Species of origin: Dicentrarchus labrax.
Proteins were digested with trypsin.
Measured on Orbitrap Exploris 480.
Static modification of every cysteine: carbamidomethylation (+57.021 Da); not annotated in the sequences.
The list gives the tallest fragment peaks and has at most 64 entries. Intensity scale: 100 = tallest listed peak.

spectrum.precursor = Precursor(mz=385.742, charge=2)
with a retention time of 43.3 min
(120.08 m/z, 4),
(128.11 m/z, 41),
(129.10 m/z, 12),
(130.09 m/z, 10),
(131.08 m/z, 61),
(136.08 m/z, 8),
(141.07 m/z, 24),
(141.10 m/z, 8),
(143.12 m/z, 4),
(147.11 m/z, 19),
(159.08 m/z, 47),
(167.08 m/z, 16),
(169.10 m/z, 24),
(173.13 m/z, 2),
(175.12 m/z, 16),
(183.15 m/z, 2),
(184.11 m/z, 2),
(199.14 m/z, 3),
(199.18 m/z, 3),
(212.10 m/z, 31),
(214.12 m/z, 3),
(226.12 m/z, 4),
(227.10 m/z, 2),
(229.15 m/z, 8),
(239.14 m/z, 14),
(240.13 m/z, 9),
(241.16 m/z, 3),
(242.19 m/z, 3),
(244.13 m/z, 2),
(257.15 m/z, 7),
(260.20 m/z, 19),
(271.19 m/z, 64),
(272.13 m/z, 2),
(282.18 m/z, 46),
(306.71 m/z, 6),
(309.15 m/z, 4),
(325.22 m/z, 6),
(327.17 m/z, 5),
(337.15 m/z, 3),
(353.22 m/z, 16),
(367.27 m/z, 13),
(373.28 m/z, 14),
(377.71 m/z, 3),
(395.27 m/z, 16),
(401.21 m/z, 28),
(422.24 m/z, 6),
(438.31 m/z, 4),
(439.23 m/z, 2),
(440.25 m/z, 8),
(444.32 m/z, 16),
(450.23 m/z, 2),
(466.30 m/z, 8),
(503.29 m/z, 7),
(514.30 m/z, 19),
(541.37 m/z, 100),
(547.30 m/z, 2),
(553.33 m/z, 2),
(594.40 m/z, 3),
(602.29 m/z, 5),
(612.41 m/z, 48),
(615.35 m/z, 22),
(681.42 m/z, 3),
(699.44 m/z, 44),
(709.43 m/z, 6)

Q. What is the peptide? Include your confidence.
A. ASAPALIK
ID confidence: near certain, 99%

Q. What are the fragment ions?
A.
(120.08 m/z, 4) [unknown],
(128.11 m/z, 41) [unknown],
(129.10 m/z, 12) [y1-H2O],
(130.09 m/z, 10) [y1-NH3],
(131.08 m/z, 61) [a2],
(136.08 m/z, 8) [unknown],
(141.07 m/z, 24) [b2-H2O],
(141.10 m/z, 8) [AP-CO internal],
(143.12 m/z, 4) [unknown],
(147.11 m/z, 19) [y1],
(159.08 m/z, 47) [b2],
(167.08 m/z, 16) [unknown],
(169.10 m/z, 24) [AP internal],
(173.13 m/z, 2) [unknown],
(175.12 m/z, 16) [unknown],
(183.15 m/z, 2) [unknown],
(184.11 m/z, 2) [unknown],
(199.14 m/z, 3) [unknown],
(199.18 m/z, 3) [unknown],
(212.10 m/z, 31) [b3-H2O],
(214.12 m/z, 3) [unknown],
(226.12 m/z, 4) [unknown],
(227.10 m/z, 2) [unknown],
(229.15 m/z, 8) [unknown],
(239.14 m/z, 14) [unknown],
(240.13 m/z, 9) [APA internal],
(241.16 m/z, 3) [unknown],
(242.19 m/z, 3) [y2-H2O],
(244.13 m/z, 2) [unknown],
(257.15 m/z, 7) [unknown],
(260.20 m/z, 19) [y2],
(271.19 m/z, 64) [y5++],
(272.13 m/z, 2) [unknown],
(282.18 m/z, 46) [PAL internal],
(306.71 m/z, 6) [y6++],
(309.15 m/z, 4) [b4-H2O],
(325.22 m/z, 6) [unknown],
(327.17 m/z, 5) [b4],
(337.15 m/z, 3) [unknown],
(353.22 m/z, 16) [APAL internal],
(367.27 m/z, 13) [unknown],
(373.28 m/z, 14) [y3],
(377.71 m/z, 3) [unknown],
(395.27 m/z, 16) [PALI internal],
(401.21 m/z, 28) [unknown],
(422.24 m/z, 6) [unknown],
(438.31 m/z, 4) [unknown],
(439.23 m/z, 2) [unknown],
(440.25 m/z, 8) [unknown],
(444.32 m/z, 16) [y4],
(450.23 m/z, 2) [unknown],
(466.30 m/z, 8) [unknown],
(503.29 m/z, 7) [unknown],
(514.30 m/z, 19) [unknown],
(541.37 m/z, 100) [y5],
(547.30 m/z, 2) [unknown],
(553.33 m/z, 2) [unknown],
(594.40 m/z, 3) [unknown],
(602.29 m/z, 5) [unknown],
(612.41 m/z, 48) [y6],
(615.35 m/z, 22) [unknown],
(681.42 m/z, 3) [y7-H2O],
(699.44 m/z, 44) [y7],
(709.43 m/z, 6) [unknown]

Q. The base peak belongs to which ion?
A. The peak at m/z 541.37 is y5: the last 5 residues (PALIK), charge 1+.

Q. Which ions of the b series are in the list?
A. b2 and b4.

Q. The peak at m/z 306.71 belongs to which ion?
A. What appears at m/z 306.71 is y6++, namely the last 6 residues (APALIK), charge 2+.

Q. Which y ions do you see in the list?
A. y1, y2, y3, y4, y5, y6 and y7.